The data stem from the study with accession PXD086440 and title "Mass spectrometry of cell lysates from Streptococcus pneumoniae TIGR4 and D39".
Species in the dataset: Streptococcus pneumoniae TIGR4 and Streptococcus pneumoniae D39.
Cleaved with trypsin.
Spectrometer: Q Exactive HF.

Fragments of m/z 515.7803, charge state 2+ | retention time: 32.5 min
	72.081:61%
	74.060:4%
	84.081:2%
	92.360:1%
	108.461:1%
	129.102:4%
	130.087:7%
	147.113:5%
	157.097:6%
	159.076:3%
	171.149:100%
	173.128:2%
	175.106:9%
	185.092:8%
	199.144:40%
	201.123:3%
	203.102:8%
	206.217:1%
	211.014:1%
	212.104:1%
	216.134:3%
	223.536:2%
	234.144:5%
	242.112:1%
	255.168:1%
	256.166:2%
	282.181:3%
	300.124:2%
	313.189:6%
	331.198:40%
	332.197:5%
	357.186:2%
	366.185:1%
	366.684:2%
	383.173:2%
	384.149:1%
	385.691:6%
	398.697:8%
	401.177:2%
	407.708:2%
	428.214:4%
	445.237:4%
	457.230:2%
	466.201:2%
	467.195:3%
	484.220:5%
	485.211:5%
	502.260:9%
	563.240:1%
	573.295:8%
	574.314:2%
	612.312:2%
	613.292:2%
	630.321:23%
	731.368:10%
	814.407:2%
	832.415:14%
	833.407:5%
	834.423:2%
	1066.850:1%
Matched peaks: 147.113 = y1+ +K; 234.144 = y2+ +S; 331.198 = y3+ +P; 445.237 = y4+ +N; 502.260 = y5+ +G; 573.295 = y6+ +A; 630.321 = y7+ +G; 731.368 = y8+ +T; 366.185 = y8++; 832.415 = y9+ +T; 199.144 = b2+ +VV; 129.102 = y1-H2O+; 130.087 = y1-NH3+; 216.134 = y2-H2O+; 313.189 = y3-H2O+; 428.214 = y4-NH3+; 612.312 = y7-H2O+; 613.292 = y7-NH3+; 357.186 = y8-H2O++; 814.407 = y9-H2O+; 407.708 = y9-H2O++; 282.181 = b3-H2O+; 171.149 = a2+; 157.097 = internal PS-CO; 159.076 = internal TG; 173.128 = internal VT-CO; 175.106 = internal TT-CO; 185.092 = internal PS; 201.123 = internal VT; 203.102 = internal TT; 212.104 = internal NP; 72.081 = Imm-V; 74.060 = Imm-T; 84.081 = Imm-K-NH3
ID: VVTTGAGNPSK (0.99)
Modified residues: none | Formula: C43H75N13O16 | Calculated monoisotopic mass: 1029.5455 Da | Error: +0.6 ppm | Matched intensity: 85% | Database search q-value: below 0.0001 | Stretches of unproven order: none